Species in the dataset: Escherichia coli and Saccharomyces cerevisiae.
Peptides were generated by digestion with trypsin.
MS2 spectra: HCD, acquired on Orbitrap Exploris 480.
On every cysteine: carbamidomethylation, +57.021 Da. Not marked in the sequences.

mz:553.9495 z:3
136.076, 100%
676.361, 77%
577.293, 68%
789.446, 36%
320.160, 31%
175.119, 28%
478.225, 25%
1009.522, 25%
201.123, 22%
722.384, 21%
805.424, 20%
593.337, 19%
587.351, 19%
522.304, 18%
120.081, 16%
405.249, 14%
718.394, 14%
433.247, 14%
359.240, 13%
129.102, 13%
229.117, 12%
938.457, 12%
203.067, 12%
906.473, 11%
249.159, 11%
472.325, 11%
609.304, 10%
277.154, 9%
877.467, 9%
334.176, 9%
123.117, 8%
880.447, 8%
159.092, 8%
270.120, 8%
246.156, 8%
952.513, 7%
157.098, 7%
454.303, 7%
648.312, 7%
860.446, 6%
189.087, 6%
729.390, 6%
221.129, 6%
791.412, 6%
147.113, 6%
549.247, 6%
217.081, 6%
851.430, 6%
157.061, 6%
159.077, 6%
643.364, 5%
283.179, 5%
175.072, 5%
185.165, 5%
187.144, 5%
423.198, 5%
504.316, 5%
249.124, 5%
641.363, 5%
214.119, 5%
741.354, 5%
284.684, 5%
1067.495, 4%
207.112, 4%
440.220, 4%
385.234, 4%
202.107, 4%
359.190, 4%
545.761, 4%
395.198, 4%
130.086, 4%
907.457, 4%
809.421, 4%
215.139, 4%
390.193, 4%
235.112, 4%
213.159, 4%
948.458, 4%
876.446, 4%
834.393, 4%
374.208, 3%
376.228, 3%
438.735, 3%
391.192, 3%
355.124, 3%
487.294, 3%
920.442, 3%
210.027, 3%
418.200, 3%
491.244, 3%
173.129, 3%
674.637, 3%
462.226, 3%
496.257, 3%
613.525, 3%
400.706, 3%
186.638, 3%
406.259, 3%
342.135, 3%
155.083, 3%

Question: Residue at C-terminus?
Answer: Arginine (R)

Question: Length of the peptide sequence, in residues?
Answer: The peptide is 14 residues long.

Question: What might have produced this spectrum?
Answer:
1. KPGYYLSEEAYIAR [confident, 99%]

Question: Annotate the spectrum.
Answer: 136.076 = imm(Y), 175.119 = y1, 246.156 = y2, 283.179 = b3, 359.240 = y3, 440.220 = internal-YYL, 522.304 = y4, 593.337 = y5, 609.304 = b5, 722.384 = b6, 791.412 = b7-H2O, 809.421 = b7, 834.393 = y7-NH3, 851.430 = y7, 920.442 = b8-H2O, 938.457 = b8, 1067.495 = b9
Probable second peptide in the scan: VGYLVVSTDR (2+, m/z 554.80): 157.098 = b2, 320.160 = b3, 391.192 = y3, 433.247 = b4, 478.225 = y4, 577.293 = y5, 676.361 = y6, 789.446 = y7, 952.513 = y8